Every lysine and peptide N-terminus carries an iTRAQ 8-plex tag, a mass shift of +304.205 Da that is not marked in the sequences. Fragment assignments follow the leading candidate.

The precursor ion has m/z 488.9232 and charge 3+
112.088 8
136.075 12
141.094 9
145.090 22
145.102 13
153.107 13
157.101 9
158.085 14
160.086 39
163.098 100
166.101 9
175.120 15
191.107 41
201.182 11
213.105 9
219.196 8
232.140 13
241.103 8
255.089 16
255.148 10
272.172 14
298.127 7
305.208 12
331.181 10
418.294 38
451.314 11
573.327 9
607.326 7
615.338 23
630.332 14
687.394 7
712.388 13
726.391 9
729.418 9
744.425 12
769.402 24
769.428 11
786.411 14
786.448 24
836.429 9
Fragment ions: {"175.120": "y_1+", "418.294": "b_1+", "836.429": "y_8-CH4SO+", "112.088": "immonium R-NH3", "136.075": "immonium Y"}
Top hit: LM(ox)AGTSYVM(ox)R - low
Observed mass: 1463.748 Da

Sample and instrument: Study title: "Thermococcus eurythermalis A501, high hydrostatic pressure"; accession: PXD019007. The origin of the sample is Thermococcus eurythermalis. Recorded for this sample: strain: A501; material: cells; medium: Thermococcales rich medium; genome: CP008887-CP008888. Proteolysis was carried out with trypsin. Instrument for these spectra: TripleTOF 5600.